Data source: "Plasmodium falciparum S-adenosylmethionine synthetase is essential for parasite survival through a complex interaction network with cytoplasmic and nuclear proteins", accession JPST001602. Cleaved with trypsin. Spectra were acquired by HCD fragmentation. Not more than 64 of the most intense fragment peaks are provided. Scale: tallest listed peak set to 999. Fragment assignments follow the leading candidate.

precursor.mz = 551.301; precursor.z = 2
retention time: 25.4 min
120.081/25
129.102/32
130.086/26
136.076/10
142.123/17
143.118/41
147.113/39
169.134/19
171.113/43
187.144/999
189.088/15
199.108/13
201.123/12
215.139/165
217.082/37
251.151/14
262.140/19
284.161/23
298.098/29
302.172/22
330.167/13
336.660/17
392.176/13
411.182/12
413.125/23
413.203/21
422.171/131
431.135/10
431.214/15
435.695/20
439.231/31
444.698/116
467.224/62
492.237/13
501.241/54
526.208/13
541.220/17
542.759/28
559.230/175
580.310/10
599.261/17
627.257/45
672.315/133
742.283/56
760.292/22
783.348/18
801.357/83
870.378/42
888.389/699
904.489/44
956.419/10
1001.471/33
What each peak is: 147.113 [y1+ +K]; 171.113 [b2+ +LG]; 129.102 [y1-H2O+]; 130.086 [y1-NH3+]; 143.118 [a2+]; 136.076 [Imm-Y]
Best candidate: LGIEIEYHK (50%); or another sequence or form (50%)
Precursor neutral mass: 1100.587 Da